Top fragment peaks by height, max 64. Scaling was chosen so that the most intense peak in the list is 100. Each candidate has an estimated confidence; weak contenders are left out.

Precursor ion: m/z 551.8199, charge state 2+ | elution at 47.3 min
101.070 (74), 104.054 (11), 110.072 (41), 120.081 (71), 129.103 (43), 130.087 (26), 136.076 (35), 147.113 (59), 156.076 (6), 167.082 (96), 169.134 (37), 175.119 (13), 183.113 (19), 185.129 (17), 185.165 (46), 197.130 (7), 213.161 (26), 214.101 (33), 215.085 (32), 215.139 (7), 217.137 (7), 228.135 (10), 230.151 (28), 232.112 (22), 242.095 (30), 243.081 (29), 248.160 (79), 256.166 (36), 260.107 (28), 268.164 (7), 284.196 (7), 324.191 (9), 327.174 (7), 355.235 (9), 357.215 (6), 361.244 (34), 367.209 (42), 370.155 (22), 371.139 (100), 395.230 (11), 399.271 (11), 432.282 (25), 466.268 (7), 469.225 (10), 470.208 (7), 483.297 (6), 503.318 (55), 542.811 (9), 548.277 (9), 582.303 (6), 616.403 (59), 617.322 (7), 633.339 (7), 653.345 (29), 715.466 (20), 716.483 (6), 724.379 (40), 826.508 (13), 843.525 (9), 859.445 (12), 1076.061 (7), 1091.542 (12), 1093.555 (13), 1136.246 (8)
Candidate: QMQVLAALTK
Est. probability: 99%
Modified residues: none; Molecular formula: C48H87N13O14S; Calculated monoisotopic mass: 1101.6216 Da; Precursor mass error: +3.3 ppm; Intensity explained: 65%; Bonds covered: 8 of 9; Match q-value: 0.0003; Stretches of unproven order: Q1-M2
Explained peaks: y1+ (147.113); y2+ (248.160); y3+ (361.244); y4+ (432.282); y5+ (503.318); y6+ (616.403); y7+ (715.466); y8+ (843.525); b2+ (260.107); y1-H2O+ (129.103); y1-NH3+ (130.087); y2-H2O+ (230.151); y8-NH3+ (826.508); b2-H2O+ (242.095); b2-NH3+ (243.081); b3-H2O+ (370.155); b3-NH3+ (371.139); b4-H2O+ (469.225); b4-NH3+ (470.208); b5-H2O+ (582.303); b6-H2O+ (653.345); b7-H2O+ (724.379); a1+ (101.070); a2+ (232.112); prec-H2O++ (542.811); internal-LA (185.129); internal-VL-CO (185.165); internal-LT-H2O (197.130); internal-VL (213.161); internal-LT (215.139); internal-QV (228.135); internal-LAA (256.166); internal-VLA (284.196); internal-VLAA (355.235); internal-AALT (357.215); M immonium (104.054)

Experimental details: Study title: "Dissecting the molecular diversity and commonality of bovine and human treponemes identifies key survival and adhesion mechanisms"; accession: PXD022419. Experimental condition: organism: Treponema pedis; material: cell pellet. Enzyme used for proteolysis: trypsin. The mass spectrometer was Q Exactive.